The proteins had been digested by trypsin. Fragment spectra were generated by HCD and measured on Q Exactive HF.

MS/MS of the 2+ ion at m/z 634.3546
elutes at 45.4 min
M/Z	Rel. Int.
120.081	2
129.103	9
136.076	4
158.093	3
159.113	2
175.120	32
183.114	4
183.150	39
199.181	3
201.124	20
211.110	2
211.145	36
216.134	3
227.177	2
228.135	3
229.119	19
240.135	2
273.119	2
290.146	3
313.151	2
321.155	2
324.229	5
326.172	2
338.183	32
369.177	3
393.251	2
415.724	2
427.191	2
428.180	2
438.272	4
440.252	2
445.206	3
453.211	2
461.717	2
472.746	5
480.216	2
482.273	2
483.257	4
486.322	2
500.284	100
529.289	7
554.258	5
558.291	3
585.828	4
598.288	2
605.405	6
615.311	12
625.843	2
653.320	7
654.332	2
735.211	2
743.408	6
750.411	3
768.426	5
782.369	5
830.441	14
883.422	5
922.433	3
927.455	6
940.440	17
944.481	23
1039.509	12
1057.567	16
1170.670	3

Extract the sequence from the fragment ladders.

The precursor's neutral mass is 1266.695 Da, given m/z 634.3546 and charge 2+.

y series read C-terminus first; origin at water plus a proton (19.018):
y1 175.120: +156.102 = R
y2 290.146: +115.026 = D
y4 500.284: +210.138 = possibly L/I + P (order not shown)
y5 615.311: +115.027 = D
y6 743.408: +128.097 = K
y7 830.441: +87.033 = S
y8 944.481: +114.040 = N
y9 1057.567: +113.086 = L/I
End of the y ladder to MH+: 210.13 = possibly L/I + P (order not shown)

The b ladder begins at 1.007 (a proton) and is read from the N-terminus:
b2 211.145: +210.138 = possibly L/I + P (order not shown)
b3 324.229: +113.084 = L/I
b4 438.272: +114.043 = N
b ion 768.426: +330.154 = residues not identified by this step

That gives [gap 210.138]LNSKD[gap 210.138]DR; these steps do not settle the rest. Any L could be I.

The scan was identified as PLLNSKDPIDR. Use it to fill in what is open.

210.138 = PL (calculated 210.137)
210.138 = PI (calculated 210.137)
Calculated mass 1266.693 Da; observed 1266.695 Da.

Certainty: 99%
Annotated peaks: 175.120 y1+; 290.146 y2+; 500.284 y4+; 615.311 y5+; 743.408 y6+; 830.441 y7+; 415.724 y7++; 944.481 y8+; 472.746 y8++; 1057.567 y9+; 529.289 y9++; 585.828 y10++; 211.145 b2+; 324.229 b3+; 438.272 b4+; 768.426 b7+; 158.093 y1-NH3+; 273.119 y2-NH3+; 482.273 y4-H2O+; 483.257 y4-NH3+; 598.288 y5-NH3+; 927.455 y8-NH3+; 750.411 b7-H2O+; 183.150 a2+; 625.843 parent-NH3++; 199.181 int LL-CO; 201.124 int ID-CO; 216.134 int SK; 227.177 int LL; 228.135 int LN; 229.119 int ID; 326.172 int DPI; 445.206 int NSKD